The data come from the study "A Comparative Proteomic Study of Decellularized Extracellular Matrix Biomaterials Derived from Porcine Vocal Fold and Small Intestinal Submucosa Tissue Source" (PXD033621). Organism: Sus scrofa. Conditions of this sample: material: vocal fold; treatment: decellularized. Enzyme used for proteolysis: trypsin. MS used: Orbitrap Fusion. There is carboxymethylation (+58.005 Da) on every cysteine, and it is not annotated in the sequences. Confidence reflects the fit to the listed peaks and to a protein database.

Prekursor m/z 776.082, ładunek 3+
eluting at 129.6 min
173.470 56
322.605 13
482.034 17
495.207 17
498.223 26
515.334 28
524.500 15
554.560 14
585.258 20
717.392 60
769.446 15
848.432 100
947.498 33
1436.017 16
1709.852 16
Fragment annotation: 515.334 (y5+); 717.392 (y7+ +SD); 848.432 (y8+ +M); 947.498 (y9+ +V); 769.446 (b8+); 498.223 (int PGDLD)
Peptide: LVEAGIVSPGDLDLVMSDGLGLR, about even